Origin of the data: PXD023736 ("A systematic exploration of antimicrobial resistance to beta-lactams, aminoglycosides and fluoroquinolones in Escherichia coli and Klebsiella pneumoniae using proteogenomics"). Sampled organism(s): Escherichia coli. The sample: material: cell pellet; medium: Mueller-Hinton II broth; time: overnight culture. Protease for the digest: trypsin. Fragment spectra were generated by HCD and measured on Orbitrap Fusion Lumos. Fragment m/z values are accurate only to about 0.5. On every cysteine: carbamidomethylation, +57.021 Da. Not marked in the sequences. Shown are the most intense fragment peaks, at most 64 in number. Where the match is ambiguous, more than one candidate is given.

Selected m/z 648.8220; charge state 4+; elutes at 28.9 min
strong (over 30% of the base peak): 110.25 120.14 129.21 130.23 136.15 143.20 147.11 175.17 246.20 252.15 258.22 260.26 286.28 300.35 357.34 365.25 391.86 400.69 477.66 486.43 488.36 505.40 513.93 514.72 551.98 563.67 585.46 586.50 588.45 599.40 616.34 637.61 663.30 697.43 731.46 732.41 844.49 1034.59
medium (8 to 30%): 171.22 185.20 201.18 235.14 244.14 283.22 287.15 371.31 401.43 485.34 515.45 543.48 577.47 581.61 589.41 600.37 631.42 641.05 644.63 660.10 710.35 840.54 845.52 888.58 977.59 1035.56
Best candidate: HNLPHNSLN[Deamidated]FVFHGGSGSTAQEIK - 85%
Modified residues: deamidation on N9
Theoretical neutral mass: 2591.2517 Da
Error: +2.8 ppm
From protein: Fructose-bisphosphate aldolase class 2 (fbaA, P0AB72)
Residues: 253-276
Neutral mass: 2591.259 Da
Marked peaks: 110.25 [H immonium], 120.14 [F immonium], 147.11 [y(1)], 235.14 [b(2)-NH3], 252.15 [b(2)], 260.26 [y(2)], 300.35 [b(5) 2+], 357.34 [b(6) 2+], 365.25 [b(3)], 371.31 [y(3)-H2O], 577.47 [y(12)-H2O 2+], 586.50 [y(12) 2+], 588.45 [y(5)], 589.41 [y(5) isotope], 599.40 [b(5)], 644.63 [precursor-H2O 4+], 660.10 [y(13) 2+], 840.54 [y(16) 2+], 977.59 [y(10)], 1034.59 [y(11)], 1035.56 [y(11) isotope]